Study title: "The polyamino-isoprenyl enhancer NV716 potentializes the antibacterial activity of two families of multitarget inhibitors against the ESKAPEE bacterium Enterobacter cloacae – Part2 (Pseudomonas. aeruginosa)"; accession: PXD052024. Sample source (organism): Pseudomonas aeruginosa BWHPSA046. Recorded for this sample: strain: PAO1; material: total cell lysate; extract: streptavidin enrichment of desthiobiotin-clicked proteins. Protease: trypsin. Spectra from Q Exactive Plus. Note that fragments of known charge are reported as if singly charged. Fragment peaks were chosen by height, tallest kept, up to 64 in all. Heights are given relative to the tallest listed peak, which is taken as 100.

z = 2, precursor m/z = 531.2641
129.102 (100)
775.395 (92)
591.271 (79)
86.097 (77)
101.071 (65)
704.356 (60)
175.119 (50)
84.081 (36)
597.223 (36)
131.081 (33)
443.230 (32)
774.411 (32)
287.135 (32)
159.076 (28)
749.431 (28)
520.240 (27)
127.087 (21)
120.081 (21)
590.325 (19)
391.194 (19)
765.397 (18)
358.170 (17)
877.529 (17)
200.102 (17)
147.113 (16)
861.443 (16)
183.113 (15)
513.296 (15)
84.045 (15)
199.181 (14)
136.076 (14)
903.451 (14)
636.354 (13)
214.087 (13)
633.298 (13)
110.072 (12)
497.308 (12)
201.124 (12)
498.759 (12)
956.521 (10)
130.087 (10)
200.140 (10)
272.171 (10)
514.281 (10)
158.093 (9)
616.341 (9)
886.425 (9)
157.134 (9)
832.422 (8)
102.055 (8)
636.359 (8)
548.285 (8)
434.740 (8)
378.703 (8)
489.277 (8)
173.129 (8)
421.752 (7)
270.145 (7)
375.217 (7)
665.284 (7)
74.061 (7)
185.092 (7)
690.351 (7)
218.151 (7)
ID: SAQALAESER - 99%
Modified residues: none
Elemental formula: C42H72N14O18
Mass error: -1.2 ppm
Bond coverage: 7 of 9
Peptide ends: one end was not made by the enzyme
Order not fixed by the main ion series: S1-A2, S8-E9
Labelled peaks: y1 = 175.119, y3 = 391.194, y4 = 520.240, y5 = 591.271, y6 = 704.356, y7 = 775.395, y8 = 903.451, b2 = 159.076, b3 = 287.135, b4 = 358.170, y1-NH3 = 158.093, y8-NH3 = 886.425, a2 = 131.081, AQ internal = 200.102, imm. E-H2O = 84.045, imm. L/I = 86.097, imm. Q = 101.071, imm. E = 102.055